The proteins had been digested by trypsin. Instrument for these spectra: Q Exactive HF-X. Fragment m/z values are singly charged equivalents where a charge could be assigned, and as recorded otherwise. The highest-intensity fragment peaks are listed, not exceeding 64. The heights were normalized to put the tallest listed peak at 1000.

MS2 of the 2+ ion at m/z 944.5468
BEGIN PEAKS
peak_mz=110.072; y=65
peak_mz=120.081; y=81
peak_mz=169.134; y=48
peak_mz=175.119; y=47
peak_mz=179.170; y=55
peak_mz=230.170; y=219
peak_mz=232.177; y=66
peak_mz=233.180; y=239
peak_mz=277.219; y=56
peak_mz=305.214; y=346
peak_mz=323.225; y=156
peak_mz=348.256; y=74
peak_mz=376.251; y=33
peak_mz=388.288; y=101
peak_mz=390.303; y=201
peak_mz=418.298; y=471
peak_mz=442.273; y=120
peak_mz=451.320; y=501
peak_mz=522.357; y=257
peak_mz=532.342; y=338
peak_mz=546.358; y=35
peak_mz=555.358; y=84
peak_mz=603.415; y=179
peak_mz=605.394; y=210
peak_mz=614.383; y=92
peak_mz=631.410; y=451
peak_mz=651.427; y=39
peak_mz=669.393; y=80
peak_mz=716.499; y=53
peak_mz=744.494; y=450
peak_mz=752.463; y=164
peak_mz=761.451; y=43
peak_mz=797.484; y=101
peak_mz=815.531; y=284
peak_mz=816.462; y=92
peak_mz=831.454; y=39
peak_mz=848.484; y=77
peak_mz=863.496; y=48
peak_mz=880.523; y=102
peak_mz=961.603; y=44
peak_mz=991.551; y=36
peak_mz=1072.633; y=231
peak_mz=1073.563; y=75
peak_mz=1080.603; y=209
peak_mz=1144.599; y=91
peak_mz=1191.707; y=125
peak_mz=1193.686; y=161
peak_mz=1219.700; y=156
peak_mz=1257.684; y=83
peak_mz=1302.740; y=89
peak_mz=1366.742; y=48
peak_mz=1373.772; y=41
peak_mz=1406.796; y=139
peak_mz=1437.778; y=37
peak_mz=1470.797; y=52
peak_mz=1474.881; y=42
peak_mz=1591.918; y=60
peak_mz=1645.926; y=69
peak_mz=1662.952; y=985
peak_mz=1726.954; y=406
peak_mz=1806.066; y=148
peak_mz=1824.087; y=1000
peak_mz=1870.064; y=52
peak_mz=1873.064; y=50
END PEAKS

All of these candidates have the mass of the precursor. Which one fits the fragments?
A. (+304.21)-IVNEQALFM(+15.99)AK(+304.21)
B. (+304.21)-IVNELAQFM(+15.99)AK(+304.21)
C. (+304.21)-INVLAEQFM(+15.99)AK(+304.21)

C, which is (+304.21)-INVLAEQFM(+15.99)AK(+304.21). Matches (b and y ions) = 12 for A, 12 for B and 17 for C.

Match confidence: near certain
Peak assignments:
| m/z | ion |
|---|---|
| 451.320 | y1 |
| 522.357 | y2 |
| 669.393 | y3 |
| 816.462 | y4 |
| 1073.563 | y6 |
| 1144.599 | y7 |
| 1257.684 | y8 |
| 1470.797 | y10 |
| 418.298 | b1 |
| 532.342 | b2 |
| 631.410 | b3 |
| 744.494 | b4 |
| 815.531 | b5 |
| 1072.633 | b7 |
| 1219.700 | b8 |
| 1366.742 | b9 |
| 1437.778 | b10 |
| 605.394 | y3-CH4SO |
| 752.463 | y4-CH4SO |
| 880.523 | y5-CH4SO |
| 1080.603 | y7-CH4SO |
| 1193.686 | y8-CH4SO |
| 1406.796 | y10-CH4SO |
| 614.383 | b3-NH3 |
| 1302.740 | b9-CH4SO |
| 1373.772 | b10-CH4SO |
| 390.303 | a1 |
| 603.415 | a3 |
| 716.499 | a4 |
| 1191.707 | a8 |
| 120.081 | F immonium |
| 305.214 | cleaved tag |